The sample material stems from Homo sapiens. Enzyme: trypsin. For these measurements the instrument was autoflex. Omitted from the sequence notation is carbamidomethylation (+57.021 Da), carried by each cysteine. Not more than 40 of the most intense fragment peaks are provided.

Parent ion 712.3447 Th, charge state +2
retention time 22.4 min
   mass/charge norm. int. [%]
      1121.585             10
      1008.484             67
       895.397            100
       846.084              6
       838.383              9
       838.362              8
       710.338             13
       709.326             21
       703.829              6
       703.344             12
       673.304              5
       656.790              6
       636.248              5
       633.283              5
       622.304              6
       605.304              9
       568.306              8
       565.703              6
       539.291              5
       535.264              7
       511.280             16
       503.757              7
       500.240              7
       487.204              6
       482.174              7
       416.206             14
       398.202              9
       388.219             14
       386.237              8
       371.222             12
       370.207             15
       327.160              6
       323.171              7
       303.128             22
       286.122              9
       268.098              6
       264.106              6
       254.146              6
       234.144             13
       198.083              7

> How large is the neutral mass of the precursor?
Mass (neutral) 1422.675 Da, computed as (m/z − 1.00728) × 2.

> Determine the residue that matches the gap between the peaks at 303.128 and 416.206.
That is a gap of 113.078, so it matches leucine or isoleucine (L/I) (residue mass 113.084).

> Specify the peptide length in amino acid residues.
15 residues in total.

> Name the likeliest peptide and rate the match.
1) SAGSILGESSTEASK, probability 99%

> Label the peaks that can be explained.
234.144 y2 | 535.264 y5 | 622.304 y6 | 709.326 y7 | 838.383 y8 | 895.397 y9 | 1008.484 y10 | 1121.585 y11 | 303.128 b4 | 416.206 b5 | 398.202 b5-H2O | 511.280 b6-H2O | 568.306 b7-H2O | 388.219 a5 | 703.344 p-H2O++ | 703.829 p-NH3++

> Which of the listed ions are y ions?
y2, y5, y6, y7, y8, y9, y10 and y11.

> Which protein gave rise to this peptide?
Transcription factor RelB (RELB, Q01201), residues 148 to 162.